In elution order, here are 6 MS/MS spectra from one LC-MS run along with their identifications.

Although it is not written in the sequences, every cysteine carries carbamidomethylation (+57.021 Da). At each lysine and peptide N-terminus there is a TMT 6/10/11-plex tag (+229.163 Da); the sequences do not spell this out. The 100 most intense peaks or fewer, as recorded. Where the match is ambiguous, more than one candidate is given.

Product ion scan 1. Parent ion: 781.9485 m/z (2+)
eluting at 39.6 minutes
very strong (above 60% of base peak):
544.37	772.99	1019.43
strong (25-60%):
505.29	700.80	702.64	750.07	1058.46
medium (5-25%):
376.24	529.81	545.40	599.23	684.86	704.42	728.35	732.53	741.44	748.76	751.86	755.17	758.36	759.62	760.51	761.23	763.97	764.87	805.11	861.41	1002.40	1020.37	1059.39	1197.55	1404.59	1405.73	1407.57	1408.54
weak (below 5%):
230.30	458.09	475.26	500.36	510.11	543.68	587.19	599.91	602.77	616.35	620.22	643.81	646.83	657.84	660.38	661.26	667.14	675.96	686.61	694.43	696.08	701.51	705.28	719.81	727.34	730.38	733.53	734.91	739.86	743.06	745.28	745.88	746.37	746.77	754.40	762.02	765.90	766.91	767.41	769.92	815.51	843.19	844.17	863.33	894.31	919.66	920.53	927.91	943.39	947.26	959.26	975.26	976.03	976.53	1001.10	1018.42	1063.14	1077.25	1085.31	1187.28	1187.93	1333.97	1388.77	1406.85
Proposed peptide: KDQLDSVSGR (confidence 0.99)
Formula: C60[13C]8H117N17[15N]2O22
Bond coverage: 5 of 9
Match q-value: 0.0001
Protein match: DmX-like protein 2 (Dmxl2, Q8BPN8)
Species: Mus musculus
Labelled peaks: y5 505.29; y6 620.22; b2 702.64; prec-H2O++ 772.99; y8 861.41; y9 976.53; b5 1058.46; b5 isotope 1059.39; b9 1388.77

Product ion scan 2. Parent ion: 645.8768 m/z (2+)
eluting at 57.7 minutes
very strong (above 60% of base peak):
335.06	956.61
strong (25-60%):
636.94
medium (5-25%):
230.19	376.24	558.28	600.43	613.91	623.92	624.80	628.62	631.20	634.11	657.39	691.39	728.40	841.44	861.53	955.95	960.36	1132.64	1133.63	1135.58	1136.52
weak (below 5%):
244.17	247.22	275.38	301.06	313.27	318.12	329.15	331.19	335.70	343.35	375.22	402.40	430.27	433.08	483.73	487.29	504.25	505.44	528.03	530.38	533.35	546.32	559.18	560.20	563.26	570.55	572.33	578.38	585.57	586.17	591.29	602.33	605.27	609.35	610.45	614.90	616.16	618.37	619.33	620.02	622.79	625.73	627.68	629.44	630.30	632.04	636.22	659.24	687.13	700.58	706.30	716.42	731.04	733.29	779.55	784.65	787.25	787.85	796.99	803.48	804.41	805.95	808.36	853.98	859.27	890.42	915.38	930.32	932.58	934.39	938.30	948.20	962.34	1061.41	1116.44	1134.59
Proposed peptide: TVRFQTPGR (confidence 0.90)
Formula: C54[13C]4H96N17[15N]O15
Bond coverage: 3 of 8
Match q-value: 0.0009
Protein match: Coiled-coil domain-containing protein 8 homolog (Ccdc8, D3YZV8)
Species: Mus musculus
Labelled peaks: y3 329.15; b1 331.19; y5 558.28; y5 isotope 559.18; prec-H2O++ 636.94; b5 or y7 861.53

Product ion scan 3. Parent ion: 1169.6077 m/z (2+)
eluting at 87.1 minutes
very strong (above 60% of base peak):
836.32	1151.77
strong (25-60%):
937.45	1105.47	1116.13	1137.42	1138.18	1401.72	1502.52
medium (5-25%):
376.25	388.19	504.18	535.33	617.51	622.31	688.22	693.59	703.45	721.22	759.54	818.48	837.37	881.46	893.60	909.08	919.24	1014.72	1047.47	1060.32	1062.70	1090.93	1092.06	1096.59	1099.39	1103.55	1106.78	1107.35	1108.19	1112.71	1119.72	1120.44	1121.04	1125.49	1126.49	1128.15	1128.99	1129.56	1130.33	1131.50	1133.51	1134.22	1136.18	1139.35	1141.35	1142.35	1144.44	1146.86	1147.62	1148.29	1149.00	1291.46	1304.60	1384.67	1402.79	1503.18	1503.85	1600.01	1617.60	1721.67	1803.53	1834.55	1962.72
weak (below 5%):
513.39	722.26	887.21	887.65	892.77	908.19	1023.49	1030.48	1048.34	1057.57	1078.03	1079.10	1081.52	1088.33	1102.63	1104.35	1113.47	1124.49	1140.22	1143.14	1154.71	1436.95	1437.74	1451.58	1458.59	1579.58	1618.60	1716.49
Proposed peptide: SAFSVDTPEQCQAALQK (confidence 0.99)
Formula: C95[13C]8H166N24[15N]2O33S
Bond coverage: 14 of 16
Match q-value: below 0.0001
Protein match: Gem-associated protein 5 (Gemin5, Q8BX17)
Species: Mus musculus
Labelled peaks: y1 376.25; b2 388.19; y2 504.18; b3 535.33; y3 617.51; b4 622.31; y4 688.22; b5-H2O 703.45; b5 721.22; b5 isotope 722.26; y5 759.54; b6-H2O 818.48; b6 836.32; b6 isotope 837.37; y6 887.65; b7 937.45; y7-NH3 1030.48; y7 1047.47; y7 isotope 1048.34; b10 1291.46; y9 1304.60; y10-NH3 1384.67; y10 1401.72; y10 isotope 1402.79; b11 1451.58; y11 1502.52; b12 1579.58; y12 1617.60; y12 isotope 1618.60; b14 1721.67; b16 1962.72

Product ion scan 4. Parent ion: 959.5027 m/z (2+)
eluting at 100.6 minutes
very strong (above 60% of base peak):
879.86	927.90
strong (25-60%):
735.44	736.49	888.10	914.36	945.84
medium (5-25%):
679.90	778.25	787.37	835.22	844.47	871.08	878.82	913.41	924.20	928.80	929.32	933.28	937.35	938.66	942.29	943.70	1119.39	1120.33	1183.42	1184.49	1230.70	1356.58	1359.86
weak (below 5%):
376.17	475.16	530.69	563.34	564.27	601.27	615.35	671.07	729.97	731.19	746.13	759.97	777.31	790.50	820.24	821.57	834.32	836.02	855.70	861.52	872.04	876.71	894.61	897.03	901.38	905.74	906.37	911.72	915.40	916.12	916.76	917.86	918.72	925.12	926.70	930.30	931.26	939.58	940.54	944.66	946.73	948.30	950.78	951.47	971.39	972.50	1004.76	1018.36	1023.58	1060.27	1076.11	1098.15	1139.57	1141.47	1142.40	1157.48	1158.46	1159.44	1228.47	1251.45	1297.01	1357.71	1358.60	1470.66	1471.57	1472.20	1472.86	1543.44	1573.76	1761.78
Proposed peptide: AM[+15.9949]DLTGFSDPYVK (confidence 0.90)
Formula: C81[13C]8H138N16[15N]2O26S
Bond coverage: 7 of 12
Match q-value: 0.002
Protein match: Synaptotagmin-3 (Syt3, O35681)
Species: Mus musculus
Labelled peaks: y1 376.17; b3 563.34; b3 isotope 564.27; y4 735.44; b5 777.31; b6 834.32; y6 937.35; y8 1141.47; y8 isotope 1142.40; b9 1183.42; y11 1470.66

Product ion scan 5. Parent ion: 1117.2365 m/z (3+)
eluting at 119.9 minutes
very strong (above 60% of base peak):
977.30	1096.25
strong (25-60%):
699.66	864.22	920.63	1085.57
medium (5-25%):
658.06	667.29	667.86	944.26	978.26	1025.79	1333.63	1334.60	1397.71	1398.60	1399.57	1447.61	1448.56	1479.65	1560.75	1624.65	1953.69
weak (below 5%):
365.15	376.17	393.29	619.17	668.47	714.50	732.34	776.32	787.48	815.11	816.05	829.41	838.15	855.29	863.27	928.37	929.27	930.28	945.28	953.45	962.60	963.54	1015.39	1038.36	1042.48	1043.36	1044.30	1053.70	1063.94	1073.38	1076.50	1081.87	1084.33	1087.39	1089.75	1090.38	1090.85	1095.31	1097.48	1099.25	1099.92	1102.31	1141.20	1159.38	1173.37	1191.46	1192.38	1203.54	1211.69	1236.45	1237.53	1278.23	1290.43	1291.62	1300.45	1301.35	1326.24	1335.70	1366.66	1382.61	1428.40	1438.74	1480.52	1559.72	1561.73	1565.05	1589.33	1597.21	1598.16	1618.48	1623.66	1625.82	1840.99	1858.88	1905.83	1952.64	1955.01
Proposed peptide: YPELPAREELPSDLLPPTSSPM[+15.9949]PSPMPR (confidence 0.98)
Formula: C146[13C]4H238N35[15N]O46S2
Bond coverage: 9 of 27
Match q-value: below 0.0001
Labelled peaks: b1 393.29; b3 619.17; b9++ 658.06; y6-NH3 667.29; y13++ 699.66; b5 829.41; b13++ 864.22; b14++ 920.63; b15++ 977.30; b16++ 1025.79; y10-NH3 1085.57; b22++ 1333.63; y13 1397.71; y13 isotope 1398.60; y27++ 1479.65; y15 1623.66

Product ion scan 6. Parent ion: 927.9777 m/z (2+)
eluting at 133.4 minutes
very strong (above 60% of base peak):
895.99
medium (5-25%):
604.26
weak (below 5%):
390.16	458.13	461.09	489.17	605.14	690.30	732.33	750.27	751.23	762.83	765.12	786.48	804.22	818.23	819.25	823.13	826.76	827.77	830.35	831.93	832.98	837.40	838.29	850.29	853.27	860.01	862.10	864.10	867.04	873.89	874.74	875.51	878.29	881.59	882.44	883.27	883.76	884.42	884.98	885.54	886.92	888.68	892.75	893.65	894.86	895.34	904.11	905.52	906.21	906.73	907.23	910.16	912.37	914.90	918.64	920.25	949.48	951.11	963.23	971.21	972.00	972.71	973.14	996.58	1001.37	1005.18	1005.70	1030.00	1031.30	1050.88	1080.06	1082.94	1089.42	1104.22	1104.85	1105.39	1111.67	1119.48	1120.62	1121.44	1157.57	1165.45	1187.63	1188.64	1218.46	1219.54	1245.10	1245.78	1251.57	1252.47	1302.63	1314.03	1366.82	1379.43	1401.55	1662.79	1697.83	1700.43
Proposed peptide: CVDM[+15.9949]VVSELTSTIR (confidence 0.90)
Formula: C74[13C]4H136N19[15N]O27S2
Bond coverage: 3 of 13
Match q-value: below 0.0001
Protein match: Isoform 3 of Dynamin-1 (Dnm1, P39053-3)
Species: Mus musculus
Labelled peaks: b3 604.26; b3 isotope 605.14; y6 690.30; y8 906.21; y11 1251.57; y11 isotope 1252.47

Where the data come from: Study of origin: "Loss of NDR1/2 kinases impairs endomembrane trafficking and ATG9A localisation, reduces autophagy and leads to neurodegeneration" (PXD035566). The biological material was derived from Mus musculus. The sample: strain: C57BL/6J background; material: hippocampus; time: postnatal day 20; extract: total proteome (phospho-enrichment flow-through), high-pH reversed-phase fraction; tmt mix: 5 control and 5 Ndr1/2 double knockout hippocampi; fraction: high-pH fraction 4. Protease: trypsin. Tandem mass spectra were obtained on Orbitrap Eclipse by means of CID fragmentation. Fragment tolerance: 0.5 m/z.